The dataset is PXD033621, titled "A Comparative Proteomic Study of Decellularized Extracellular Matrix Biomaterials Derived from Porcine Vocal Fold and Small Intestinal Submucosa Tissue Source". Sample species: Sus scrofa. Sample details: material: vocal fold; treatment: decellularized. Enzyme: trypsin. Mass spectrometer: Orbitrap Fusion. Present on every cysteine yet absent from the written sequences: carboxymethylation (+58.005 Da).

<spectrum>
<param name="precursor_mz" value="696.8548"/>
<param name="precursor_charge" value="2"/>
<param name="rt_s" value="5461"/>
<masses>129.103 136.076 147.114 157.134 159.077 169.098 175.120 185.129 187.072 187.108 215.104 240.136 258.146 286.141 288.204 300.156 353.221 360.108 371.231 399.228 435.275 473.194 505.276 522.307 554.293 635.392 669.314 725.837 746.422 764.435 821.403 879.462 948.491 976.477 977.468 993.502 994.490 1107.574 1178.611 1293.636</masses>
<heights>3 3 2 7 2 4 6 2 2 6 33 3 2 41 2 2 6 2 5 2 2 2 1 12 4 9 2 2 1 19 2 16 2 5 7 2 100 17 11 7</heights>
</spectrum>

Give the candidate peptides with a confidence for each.
VDALN(deam)DEISFLR
Estimated confidence: high
Alternative assignments: n/a

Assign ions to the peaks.
175.120 = y1 | 288.204 = y2 | 435.275 = y3 | 522.307 = y4 | 635.392 = y5 | 764.435 = y6 | 879.462 = y7 | 994.490 = y8 | 1107.574 = y9 | 554.293 = y9^2 | 1178.611 = y10 | 1293.636 = y11 | 215.104 = b2 | 286.141 = b3 | 399.228 = b4 | 505.276 = y4-NH3 | 746.422 = y6-H2O | 976.477 = y8-H2O | 977.468 = y8-NH3 | 187.108 = a2 | 258.146 = a3 | 371.231 = a4 | 157.134 = int. AL-CO | 159.077 = int. DA-CO | 185.129 = int. AL | 187.072 = int. DA | 300.156 = int. DAL | 360.108 = int. N(deam)DE | 473.194 = int. LN(deam)DE